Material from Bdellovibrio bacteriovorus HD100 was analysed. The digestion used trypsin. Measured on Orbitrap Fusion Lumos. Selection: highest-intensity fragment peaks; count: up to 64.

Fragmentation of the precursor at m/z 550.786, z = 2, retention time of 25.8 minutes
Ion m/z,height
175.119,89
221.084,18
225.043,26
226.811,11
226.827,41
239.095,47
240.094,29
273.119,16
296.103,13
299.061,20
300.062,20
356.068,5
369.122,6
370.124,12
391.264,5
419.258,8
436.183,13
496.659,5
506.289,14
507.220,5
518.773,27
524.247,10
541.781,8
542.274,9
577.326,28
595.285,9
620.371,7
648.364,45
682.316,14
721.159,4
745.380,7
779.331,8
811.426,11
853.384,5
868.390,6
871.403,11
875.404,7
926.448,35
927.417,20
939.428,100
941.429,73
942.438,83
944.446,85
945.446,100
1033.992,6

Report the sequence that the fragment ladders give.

The precursor at m/z 550.786, charge 2+, has a neutral mass of 1099.557 Da.

Reading from the C-terminal end, the y series starts at water plus a proton (19.018):
y1 175.119: +156.101 = R
y? 524.247: +349.128 = possibly W + Y (order not shown)
y? 595.285: +71.038 = A
y? 682.316: +87.031 = S
From the end of the y ladder to the whole peptide (MH+): 418.25 = N with the terminal +304.21

Start at 1.007 (a proton) and follow the b series from the N-terminus:
b1 419.258: +418.251 = N with the terminal +304.21
b2 506.289: +87.031 = S
b3 577.326: +71.037 = A
b4 648.364: +71.038 = A
b5 811.426: +163.062 = Y
b6 926.448: +115.022 = D
Difference between MH+ less water and the last b ion: 156.11 = R

For the matched peptide, (+304.21)-NSAAYDR, the calculated mass is 1099.558 Da.

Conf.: 0.99
Peaks accounted for:
- 175.12: y1
- 524.25: y4
- 595.29: y5
- 682.32: y6
- 419.26: b1
- 506.29: b2
- 577.33: b3
- 648.36: b4
- 811.43: b5
- 926.45: b6
- 273.12: y2-NH3
- 436.18: y3-NH3
- 507.22: y4-NH3
- 391.26: a1
- 620.37: a4
- 541.78: precursor-H2O++
- 542.27: precursor-NH3++